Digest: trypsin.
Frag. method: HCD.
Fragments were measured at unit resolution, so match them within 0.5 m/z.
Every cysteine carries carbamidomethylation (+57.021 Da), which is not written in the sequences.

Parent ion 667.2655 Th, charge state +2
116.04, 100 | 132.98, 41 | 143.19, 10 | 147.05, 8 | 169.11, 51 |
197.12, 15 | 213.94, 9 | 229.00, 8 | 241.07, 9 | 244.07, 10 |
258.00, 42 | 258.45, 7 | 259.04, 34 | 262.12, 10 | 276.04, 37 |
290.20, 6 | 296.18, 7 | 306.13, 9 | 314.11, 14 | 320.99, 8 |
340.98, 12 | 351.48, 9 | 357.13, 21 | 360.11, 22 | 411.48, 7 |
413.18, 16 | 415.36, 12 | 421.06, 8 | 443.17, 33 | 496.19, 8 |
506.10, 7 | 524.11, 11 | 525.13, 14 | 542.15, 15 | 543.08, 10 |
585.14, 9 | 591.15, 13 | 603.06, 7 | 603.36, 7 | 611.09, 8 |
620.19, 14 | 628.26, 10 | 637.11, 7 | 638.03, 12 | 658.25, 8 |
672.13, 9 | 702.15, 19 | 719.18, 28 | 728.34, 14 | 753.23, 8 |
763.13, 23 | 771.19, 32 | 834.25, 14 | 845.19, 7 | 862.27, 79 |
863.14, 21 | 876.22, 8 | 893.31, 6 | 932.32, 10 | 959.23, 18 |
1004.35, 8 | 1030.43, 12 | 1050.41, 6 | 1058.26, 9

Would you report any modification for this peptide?
No.

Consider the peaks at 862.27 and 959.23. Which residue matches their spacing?
Gap: 96.96 | Match: proline (P) | Residue mass: 97.05

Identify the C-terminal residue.
The residue is proline (P).

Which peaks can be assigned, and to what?
y1 (116.04) | y2 (276.04) | b2 (197.12) | b4 (413.18) | b5 (542.15) | b6 (702.15) | b7 (862.27) | b8 (959.23) | b9 (1058.26) | y2-H2O (258.00) | y3-H2O (357.13) | b5-H2O (524.11) | b7-NH3 (845.19) | a2 (169.11) | a7 (834.25) | a9 (1030.43) | parent-H2O++ (658.25) | b7 M+1 (863.14)

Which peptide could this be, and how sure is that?
VPTDECCPVCP
Certainty: 0.99

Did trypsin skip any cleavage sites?
Missed cleavages: none.

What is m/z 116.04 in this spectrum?
The ion at m/z 116.04 is y1, corresponding to the last residue (P), charge 1+.

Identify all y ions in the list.
y1 and y2.

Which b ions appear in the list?
b2, b4, b5, b6, b7, b8 and b9.